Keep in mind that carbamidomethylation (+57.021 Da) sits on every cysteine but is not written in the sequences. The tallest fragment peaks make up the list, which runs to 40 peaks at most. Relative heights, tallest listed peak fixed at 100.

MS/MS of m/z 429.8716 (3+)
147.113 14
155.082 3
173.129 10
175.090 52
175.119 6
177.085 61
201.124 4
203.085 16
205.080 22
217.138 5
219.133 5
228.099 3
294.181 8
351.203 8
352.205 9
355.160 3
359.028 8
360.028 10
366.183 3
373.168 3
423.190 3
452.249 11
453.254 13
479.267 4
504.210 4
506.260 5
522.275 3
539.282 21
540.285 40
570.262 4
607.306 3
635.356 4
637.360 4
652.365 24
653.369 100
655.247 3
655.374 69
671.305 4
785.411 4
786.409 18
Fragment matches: y(1) +K 147.113, y(3) +M(ox)E 423.190, y(4) +F 570.262, y(5) +T 671.305, b(3) +DKE 373.168, b(4) +M 504.210, y(4)-CH4SO 506.260, y(5)-CH4SO 607.306, b(3)-H2O 355.160
Match: DKEMLTFM(ox)EK
Reliability: fairly high
Error: +3.3 ppm
Matched intensity: 7%
Cleavages seen: 6 of 9
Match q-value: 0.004
Observed mass: 1286.593 Da
Residues whose order the peaks leave open: D1-E3, M8-E9

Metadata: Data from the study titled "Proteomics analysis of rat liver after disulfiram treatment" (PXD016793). The sample was prepared from Rattus norvegicus. Sample conditions: strain: Sprague-Dawley; material: liver; treatment: none (standard diet alone); dose: 0 mg/kg body weight; medium: standard diet; time: 12 weeks. The protease here was trypsin. Precursors were fragmented using HCD; instrument: Q Exactive.